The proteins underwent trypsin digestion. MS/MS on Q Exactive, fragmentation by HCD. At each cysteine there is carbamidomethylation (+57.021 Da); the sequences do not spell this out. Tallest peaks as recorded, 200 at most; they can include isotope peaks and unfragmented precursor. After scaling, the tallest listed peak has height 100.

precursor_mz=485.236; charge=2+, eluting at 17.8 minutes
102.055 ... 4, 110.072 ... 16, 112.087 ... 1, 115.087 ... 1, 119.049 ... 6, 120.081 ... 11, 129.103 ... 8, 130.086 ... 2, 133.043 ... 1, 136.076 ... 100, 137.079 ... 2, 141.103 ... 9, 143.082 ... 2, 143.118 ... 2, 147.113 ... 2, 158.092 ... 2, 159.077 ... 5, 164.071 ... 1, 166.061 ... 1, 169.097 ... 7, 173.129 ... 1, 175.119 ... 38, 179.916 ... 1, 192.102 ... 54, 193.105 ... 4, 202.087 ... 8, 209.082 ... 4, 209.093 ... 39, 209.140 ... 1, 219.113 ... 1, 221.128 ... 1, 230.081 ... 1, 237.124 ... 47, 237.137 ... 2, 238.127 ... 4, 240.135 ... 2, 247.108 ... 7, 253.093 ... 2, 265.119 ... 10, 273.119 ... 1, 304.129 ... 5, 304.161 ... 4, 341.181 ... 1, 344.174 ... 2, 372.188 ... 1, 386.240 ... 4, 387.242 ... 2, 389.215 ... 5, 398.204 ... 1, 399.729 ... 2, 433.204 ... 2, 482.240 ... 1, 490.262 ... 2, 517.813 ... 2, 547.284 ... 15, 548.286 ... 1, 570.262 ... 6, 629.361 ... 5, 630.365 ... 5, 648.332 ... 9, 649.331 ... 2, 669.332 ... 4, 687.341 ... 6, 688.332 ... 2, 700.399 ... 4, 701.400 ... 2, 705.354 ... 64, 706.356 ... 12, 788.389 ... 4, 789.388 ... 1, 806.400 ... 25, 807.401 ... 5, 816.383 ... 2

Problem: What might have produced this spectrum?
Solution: YTGTGTVDR
Match confidence: high, 99%

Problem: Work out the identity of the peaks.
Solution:
  175.119 y1+
  389.215 y3+
  490.262 y4+
  547.284 y5+
  648.332 y6+
  705.354 y7+
  806.400 y8+
  265.119 b2+
  158.092 y1-NH3+
  273.119 y2-NH3+
  372.188 y3-NH3+
  687.341 y7-H2O+
  688.332 y7-NH3+
  344.174 y7-H2O++
  788.389 y8-H2O+
  247.108 b2-H2O+
  304.129 b3-H2O+
  237.124 a2+
  159.077 internal TG
  112.087 immonium R-NH3
  136.076 immonium Y
  137.079 immonium Y iso1
  238.127 a2+ iso1
  548.286 y5+ iso1
  649.331 y6+ iso1
  706.356 y7+ iso1
  789.388 y8-H2O+ iso1
  807.401 y8+ iso1